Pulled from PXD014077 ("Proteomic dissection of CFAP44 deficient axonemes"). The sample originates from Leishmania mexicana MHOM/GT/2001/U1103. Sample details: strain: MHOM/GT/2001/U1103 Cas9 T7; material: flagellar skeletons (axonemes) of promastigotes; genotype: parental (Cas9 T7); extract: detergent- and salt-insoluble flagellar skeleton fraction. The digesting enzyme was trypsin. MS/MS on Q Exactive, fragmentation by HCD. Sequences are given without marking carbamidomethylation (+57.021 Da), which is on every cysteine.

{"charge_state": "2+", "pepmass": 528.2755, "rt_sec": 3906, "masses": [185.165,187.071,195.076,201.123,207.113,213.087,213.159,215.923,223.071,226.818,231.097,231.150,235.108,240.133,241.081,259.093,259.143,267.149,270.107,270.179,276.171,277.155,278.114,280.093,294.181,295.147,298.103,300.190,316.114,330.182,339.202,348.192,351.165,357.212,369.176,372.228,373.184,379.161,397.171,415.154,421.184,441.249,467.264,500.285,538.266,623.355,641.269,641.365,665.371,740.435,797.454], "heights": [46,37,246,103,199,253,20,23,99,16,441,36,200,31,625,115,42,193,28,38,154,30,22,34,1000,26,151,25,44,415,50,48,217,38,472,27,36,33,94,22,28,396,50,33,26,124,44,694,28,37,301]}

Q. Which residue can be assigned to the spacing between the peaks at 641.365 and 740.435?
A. The step is 99.070; valine (V) has residue mass 99.068 and matches it.

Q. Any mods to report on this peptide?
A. No, none.

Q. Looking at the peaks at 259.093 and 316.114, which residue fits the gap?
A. The peaks are 57.021 apart, matching glycine (G) with residue mass 57.021.

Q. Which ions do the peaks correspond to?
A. 294.181 is y2 +FK; 441.249 is y3 +F; 641.365 is y5 +LS; 740.435 is y6 +V; 797.454 is y7 +G; 259.093 is b2 +EE; 316.114 is b3 +G; 276.171 is y2-H2O; 277.155 is y2-NH3; 623.355 is y5-H2O; 241.081 is b2-H2O; 298.103 is b3-H2O; 397.171 is b4-H2O; 231.097 is a2; 185.165 is int. VL-CO; 187.071 is int. EG; 201.123 is int. LS; 207.113 is int. SF-CO; 213.159 is int. VL; 235.108 is int. SF; 267.149 is int. FF-CO; 270.179 is int. GVL; 295.147 is int. FF; 300.190 is int. VLS; 330.182 is int. LSF-H2O; 348.192 is int. LSF; 357.212 is int. GVLS

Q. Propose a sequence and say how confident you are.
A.
* EEGVLSFFK [99%]